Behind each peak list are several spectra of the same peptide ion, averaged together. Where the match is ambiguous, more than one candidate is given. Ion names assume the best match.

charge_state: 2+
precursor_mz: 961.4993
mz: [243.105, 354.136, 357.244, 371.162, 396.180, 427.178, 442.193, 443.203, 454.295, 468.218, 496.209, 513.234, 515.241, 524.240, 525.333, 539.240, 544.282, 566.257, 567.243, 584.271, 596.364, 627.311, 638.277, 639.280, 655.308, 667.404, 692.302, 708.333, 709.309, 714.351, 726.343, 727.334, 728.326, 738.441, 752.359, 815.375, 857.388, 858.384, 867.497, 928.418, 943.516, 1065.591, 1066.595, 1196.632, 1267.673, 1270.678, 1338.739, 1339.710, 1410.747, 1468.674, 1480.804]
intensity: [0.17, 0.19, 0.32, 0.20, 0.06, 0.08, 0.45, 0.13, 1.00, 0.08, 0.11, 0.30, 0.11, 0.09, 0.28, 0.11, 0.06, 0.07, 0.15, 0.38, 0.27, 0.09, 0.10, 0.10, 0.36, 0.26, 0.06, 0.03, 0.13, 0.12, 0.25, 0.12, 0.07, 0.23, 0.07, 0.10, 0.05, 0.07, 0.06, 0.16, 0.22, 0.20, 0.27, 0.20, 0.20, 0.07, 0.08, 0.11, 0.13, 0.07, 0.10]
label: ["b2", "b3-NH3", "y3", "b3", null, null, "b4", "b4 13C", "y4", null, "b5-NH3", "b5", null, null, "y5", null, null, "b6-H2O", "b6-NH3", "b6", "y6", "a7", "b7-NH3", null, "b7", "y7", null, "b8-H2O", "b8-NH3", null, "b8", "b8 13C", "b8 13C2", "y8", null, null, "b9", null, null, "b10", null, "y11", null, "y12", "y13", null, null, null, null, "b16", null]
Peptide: NQQAAAAAMAQQAAAAPPLK (confident, 99%)
PTMs: none; Elemental formula: C81H136N26O26S; Monoisotopic mass: 1920.9840 Da; Backbone bonds with an ion: 15 of 19; Order taken from the database: N1-Q2, P18-K20

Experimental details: The sample originates from Zea mays. MS/MS fragmentation: CID.